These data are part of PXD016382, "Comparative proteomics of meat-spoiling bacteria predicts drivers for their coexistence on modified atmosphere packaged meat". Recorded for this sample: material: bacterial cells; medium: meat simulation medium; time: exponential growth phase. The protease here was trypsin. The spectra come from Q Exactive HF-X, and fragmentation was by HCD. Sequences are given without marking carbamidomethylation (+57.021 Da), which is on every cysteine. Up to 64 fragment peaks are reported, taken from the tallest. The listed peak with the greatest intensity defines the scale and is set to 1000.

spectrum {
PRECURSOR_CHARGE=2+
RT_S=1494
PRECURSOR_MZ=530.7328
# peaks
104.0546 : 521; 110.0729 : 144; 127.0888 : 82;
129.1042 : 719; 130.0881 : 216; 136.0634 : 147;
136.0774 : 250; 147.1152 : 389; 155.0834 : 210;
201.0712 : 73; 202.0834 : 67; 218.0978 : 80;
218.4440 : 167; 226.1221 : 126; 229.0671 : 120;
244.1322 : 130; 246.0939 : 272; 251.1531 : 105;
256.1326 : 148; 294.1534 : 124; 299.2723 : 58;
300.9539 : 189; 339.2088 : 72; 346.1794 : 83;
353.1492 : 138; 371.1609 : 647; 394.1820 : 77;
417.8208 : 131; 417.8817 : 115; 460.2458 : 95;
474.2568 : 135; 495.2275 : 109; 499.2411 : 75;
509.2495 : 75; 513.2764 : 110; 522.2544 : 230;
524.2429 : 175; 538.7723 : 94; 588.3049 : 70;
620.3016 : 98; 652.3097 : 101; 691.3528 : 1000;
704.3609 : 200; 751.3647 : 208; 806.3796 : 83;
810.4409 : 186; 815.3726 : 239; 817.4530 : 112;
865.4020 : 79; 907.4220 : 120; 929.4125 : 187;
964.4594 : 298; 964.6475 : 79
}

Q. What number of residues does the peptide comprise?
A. A total of 8 residues.

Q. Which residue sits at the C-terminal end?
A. The residue is lysine (K).

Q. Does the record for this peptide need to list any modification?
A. Modified: yes (oxidation on M7).

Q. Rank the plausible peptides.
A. MNYQTEM[Oxidation]K (99%)

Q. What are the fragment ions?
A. y1 +K at 147.1152; y2 +M[Oxidation] at 294.1534; y4 +TE at 524.2429; y5 +Q at 652.3097; y6 +Y at 815.3726; y7 +N at 929.4125; b2 +MN at 246.0939; y1-18 at 129.1042; y1-17 at 130.0881; y4-64 at 460.2458; y5-64 at 588.3049; b2-17 at 229.0671; a2 at 218.0978; immonium M at 104.0546; immonium Y at 136.0774

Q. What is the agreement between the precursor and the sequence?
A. The calculated value is m/z 530.7255, and the resulting error is +13.7 ppm.

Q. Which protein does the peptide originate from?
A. Rhomboid family intramembrane serine protease (RAK27_06265, A0AAW9JXM3, Carnobacterium maltaromaticum), residues 1 to 8.

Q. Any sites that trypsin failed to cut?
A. Zero.